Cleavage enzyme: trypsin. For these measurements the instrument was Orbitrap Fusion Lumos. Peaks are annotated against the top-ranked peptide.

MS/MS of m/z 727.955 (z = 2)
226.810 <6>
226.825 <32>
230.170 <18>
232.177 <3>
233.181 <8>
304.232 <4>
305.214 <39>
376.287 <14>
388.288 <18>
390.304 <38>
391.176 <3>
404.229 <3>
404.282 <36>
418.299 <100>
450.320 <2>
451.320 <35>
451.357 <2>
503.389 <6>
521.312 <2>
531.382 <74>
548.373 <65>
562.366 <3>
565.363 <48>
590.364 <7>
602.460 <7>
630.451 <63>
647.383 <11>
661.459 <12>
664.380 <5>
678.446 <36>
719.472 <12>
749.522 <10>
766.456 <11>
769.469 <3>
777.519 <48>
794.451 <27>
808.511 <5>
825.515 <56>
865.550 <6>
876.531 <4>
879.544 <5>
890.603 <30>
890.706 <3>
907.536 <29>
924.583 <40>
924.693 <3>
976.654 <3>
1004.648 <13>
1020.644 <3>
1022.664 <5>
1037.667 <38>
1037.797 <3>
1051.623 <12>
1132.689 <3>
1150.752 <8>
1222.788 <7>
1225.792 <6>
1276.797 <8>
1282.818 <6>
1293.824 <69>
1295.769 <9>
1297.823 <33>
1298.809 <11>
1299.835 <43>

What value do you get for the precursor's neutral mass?
(m/z − 1.00728) × 2 = 1453.895 Da.

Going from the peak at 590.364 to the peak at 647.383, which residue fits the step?
Taking the difference yields 57.019, in agreement with glycine (G), residue mass 57.021.

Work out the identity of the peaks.
y(1)+ 451.320
y(2)+ 548.373
y(3)+ 661.459
y(5)+ 865.550
y(6)+ 1051.623
b(1)+ 404.282
b(2)+ 590.364
b(3)+ 647.383
b(4)+ 794.451
b(5)+ 907.536
a(1)+ 376.287
a(2)+ 562.366
a(4)+ 766.456
a(5)+ 879.544
WGF internal 391.176
intact tag 305.214

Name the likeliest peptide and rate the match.
(tmtpro)-VWGFLPK(tmtpro)
How sure: 99%
Runners-up: none close

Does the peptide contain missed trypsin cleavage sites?
There are none.

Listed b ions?
b1, b2, b3, b4 and b5.

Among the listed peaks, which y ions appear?
y1, y2, y3, y5 and y6.

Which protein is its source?
Signal peptidase I (lepB, Q6MPK1), residues 216 to 222.